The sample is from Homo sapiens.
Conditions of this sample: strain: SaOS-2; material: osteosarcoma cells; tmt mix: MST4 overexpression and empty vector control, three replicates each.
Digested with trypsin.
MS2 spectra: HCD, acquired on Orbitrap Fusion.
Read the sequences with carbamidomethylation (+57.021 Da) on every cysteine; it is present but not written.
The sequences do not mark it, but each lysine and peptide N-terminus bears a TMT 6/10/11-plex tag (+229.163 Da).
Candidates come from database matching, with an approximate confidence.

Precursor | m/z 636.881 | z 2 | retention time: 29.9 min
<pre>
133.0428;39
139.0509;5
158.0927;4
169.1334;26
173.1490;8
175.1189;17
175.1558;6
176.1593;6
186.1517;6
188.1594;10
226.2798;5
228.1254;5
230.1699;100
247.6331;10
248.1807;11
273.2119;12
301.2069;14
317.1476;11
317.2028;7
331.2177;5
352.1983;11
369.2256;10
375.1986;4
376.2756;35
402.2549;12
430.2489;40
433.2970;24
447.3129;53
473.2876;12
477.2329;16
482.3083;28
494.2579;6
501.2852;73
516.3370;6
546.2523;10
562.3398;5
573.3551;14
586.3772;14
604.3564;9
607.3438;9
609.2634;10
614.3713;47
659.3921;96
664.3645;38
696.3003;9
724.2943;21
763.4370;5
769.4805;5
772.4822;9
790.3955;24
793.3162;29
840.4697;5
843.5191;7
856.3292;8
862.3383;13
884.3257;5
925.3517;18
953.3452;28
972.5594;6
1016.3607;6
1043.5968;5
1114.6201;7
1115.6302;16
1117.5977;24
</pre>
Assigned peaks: 230.1699 cleaved tag; 273.2119 a1+; 301.2069 b1+; 376.2756 y1+; 402.2549 a2+; 430.2489 b2+; 433.2970 y2+; 473.2876 a3+; 501.2852 b3+; 562.3398 y3+; 586.3772 a4+; 614.3713 b4+; 659.3921 y4+; 772.4822 y5+; 840.4697 b6+; 843.5191 y6+; 972.5594 y7+
Top candidate: AEAIPEGK
Confidence: very high, 99%
Formula: C51[13C]8H99N11[15N]2O17 | Cleavages seen: 7 of 7 | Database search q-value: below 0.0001 | From protein: G protein-regulated inducer of neurite outgrowth 1 (GPRIN1, Q7Z2K8) | Location: 598-605 | Taxon: Homo sapiens | Precursor neutral mass: 1271.747 Da